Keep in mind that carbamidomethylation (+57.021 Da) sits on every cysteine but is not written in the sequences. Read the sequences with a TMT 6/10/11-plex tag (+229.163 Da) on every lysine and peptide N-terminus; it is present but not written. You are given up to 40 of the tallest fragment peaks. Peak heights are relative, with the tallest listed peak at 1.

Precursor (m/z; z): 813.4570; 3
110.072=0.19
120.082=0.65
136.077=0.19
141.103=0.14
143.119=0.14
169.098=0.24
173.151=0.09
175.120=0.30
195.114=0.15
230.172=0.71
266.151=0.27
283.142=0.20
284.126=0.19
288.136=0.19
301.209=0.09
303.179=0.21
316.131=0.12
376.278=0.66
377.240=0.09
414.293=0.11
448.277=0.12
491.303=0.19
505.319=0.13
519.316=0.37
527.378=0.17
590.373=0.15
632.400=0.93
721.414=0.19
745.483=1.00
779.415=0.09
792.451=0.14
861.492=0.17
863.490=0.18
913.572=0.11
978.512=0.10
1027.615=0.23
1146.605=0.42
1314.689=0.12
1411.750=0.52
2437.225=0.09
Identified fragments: 376.28 [y(1)], 491.30 [y(2)], 590.37 [y(3)], 721.41 [y(4)], 792.45 [y(5)], 863.49 [y(6)], 978.51 [y(7)], 1146.61 [y(9)], 1314.69 [y(11)], 1411.75 [y(12)], 377.24 [b(1)], 448.28 [b(2)], 519.32 [b(3)], 632.40 [b(4)], 745.48 [b(5)], 913.57 [b(7)], 1027.62 [b(8)], 141.10 [int(PA-28)], 169.10 [int(PA)], 195.11 [int(PP)], 266.15 [int(PPA)], 283.14 [int(PAN)], 284.13 [int(PAD)], 120.08 [immonium F], 230.17 [whole tag]
Best candidate: FAALLPANPPAPADAAMVDK
Posterior probability: 0.99
Alternative assignments: nothing close
Molecular formula: C106[13C]8H182N24[15N]2O30S
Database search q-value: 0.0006
Protein: DUF1254 domain-containing protein (H16_B1582, Q0K0V5)
Position in protein: 246-265
Organism: Cupriavidus necator
Neutral mass: 2437.349 Da

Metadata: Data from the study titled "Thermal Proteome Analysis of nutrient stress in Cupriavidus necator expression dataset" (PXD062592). Source organism: Cupriavidus necator H16. Protein digestion was performed with trypsin. Instrument | Q Exactive. Fragment m/z values are singly charged equivalents where a charge could be assigned, and as recorded otherwise.